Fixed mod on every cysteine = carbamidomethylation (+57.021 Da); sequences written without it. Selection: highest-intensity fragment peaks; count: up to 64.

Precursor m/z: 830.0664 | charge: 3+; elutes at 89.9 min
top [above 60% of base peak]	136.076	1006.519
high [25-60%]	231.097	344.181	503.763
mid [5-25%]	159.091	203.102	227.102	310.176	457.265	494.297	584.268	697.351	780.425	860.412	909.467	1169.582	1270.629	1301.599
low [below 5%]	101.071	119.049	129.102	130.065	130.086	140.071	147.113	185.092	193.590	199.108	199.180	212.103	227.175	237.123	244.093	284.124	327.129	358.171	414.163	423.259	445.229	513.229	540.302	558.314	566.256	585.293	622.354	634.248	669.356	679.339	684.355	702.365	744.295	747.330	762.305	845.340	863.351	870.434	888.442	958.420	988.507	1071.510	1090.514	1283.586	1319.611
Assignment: TEILTGSWSDQTYPEGTQAIYK
Confidence: almost certain, 99%
PTMs: none
Monoisotopic mass: 2487.1805 Da
Bonds covered: 16 of 21
Protein: Complement factor H (CFH, P08603)
Location: 30-51
Taxon: Homo sapiens
Neutral mass: 2487.177 Da
Peak assignments: 101.07 (imm. Q); 129.10 (y1-H2O); 130.09 (y1-NH3); 136.08 (imm. Y); 147.11 (y1); 159.09 (imm. W); 199.11 (PE-CO internal); 199.18 (IL-CO internal); 203.10 (a2); 227.10 (PE internal); 227.18 (IL internal); 231.10 (b2); 244.09 (DQ internal); 284.12 (PEG internal); 310.18 (y2); 344.18 (b3); 358.17 (GTQA internal); 423.26 (y3); 457.27 (b4); 494.30 (y4); 503.76 (y9^2+); 513.23 (PEGTQ internal); 540.30 (b5-H2O); 558.31 (b5); 584.27 (PEGTQA internal); 585.29 (y10^2+); 622.35 (y5); 684.36 (b7-H2O); 702.37 (b7); 780.43 (y7); 870.43 (b8-H2O); 888.44 (b8); 909.47 (y8); 988.51 (y9-H2O); 1006.52 (y9); 1169.58 (y10); 1270.63 (y11); 1301.60 (b12-H2O); 1319.61 (b12)

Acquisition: Sample species: Homo sapiens. Conditions of this sample: extract: depleted plasma, basic reversed-phase peptide fraction; fraction: 8. Fragmentation mode: HCD.